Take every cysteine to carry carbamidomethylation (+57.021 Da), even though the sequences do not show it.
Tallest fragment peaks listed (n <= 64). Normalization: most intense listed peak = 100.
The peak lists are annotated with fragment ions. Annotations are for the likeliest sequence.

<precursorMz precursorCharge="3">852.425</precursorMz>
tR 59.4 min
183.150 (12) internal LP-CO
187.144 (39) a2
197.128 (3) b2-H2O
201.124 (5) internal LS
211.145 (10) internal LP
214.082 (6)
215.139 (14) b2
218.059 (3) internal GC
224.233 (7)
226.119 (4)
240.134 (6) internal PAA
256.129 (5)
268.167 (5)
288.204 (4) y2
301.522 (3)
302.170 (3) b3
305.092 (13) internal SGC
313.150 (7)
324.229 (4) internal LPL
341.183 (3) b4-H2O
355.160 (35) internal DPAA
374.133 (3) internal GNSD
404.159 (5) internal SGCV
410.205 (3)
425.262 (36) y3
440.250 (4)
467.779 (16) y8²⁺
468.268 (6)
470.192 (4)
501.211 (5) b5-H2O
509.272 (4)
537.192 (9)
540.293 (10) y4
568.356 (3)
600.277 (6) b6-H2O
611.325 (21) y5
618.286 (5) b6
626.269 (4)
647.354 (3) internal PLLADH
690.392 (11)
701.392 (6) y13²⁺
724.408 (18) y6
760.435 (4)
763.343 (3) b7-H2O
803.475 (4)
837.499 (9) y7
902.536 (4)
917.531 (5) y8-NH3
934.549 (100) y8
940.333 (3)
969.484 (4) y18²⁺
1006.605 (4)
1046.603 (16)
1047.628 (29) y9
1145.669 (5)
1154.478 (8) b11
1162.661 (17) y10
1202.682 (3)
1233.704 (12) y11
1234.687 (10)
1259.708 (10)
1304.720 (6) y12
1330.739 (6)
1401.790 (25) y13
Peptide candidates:
1. TLSGCVYGNSDPAADLPLLADHIR | near certain
Elemental formula: C110H175N31O37S
Calculated monoisotopic mass: 2554.2486 Da
Cleavages seen: 15 of 23
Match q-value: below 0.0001
Order taken from the database: T1-L2, G4-V6, Y7-D11, I23-R24
Likely co-fragmented peptide: TATVAGGVGSVLPVFTAR, 2+, precursor 851.98. Ions: y6 = 690.392, y7 = 803.475, y10 = 1046.603, y11 = 1145.669, y12 = 1202.682, y13 = 1259.708

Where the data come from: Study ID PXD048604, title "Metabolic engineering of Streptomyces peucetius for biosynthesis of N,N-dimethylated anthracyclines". Sample origin: Streptomyces peucetius subsp. caesius. Digest: trypsin. The spectra come from Q Exactive HF, and fragmentation was by HCD.